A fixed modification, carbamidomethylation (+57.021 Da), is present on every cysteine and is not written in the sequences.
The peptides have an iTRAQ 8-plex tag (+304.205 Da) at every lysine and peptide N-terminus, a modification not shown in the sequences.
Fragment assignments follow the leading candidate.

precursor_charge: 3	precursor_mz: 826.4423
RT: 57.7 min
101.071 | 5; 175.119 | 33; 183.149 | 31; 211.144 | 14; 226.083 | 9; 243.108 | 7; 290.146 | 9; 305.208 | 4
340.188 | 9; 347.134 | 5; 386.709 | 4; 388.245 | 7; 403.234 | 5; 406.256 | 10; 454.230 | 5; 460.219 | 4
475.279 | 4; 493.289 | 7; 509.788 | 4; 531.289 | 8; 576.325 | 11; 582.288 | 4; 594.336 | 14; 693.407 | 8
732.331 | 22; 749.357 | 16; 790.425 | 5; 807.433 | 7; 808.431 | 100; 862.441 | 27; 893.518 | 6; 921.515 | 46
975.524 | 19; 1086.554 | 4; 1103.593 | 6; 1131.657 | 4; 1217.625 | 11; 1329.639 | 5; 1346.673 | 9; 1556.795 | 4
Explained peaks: 175.119 y1 | 290.146 y2 | 403.234 y3 | 531.289 y4 | 749.357 y5 | 862.441 y6 | 975.524 y7 | 1103.593 y8 | 1217.625 y9 | 1346.673 y10 | 1556.795 y12 | 406.256 b1 | 493.289 b2 | 594.336 b3 | 693.407 b4 | 808.431 b5 | 921.515 b6 | 1131.657 b8 | 732.331 y5-NH3 | 1086.554 y8-NH3 | 1329.639 y10-NH3 | 475.279 b2-H2O | 576.325 b3-H2O | 790.425 b5-H2O | 893.518 a6 | 183.149 int LP-CO | 211.144 int LP | 243.108 int NQ | 340.188 int PIE | 347.134 int W[Dioxidation]Q | 454.230 int PIEN | 460.219 int LW[Dioxidation]Q | 582.288 int PIENQ | 101.071 imm. Q
Best candidate: TSTVDLPIENQLLW[Dioxidation]QIDR (0.90)
Modified residues: dioxidation on W14; Formula: C102[13C]7H177N28[15N]O36; Precursor mass error: -2.6 ppm; Backbone bonds with an ion: 16 of 17; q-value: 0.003; Measured neutral mass: 2476.305 Da

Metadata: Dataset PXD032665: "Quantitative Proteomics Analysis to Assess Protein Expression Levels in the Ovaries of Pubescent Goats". Species sampled: Capra hircus. Experimental condition: strain: Anhui white goat; material: ovary; itraq mix: prepubertal and pubertal ovaries. Proteolysis: trypsin. The mass spectrometer used for acquisition was Q Exactive HF.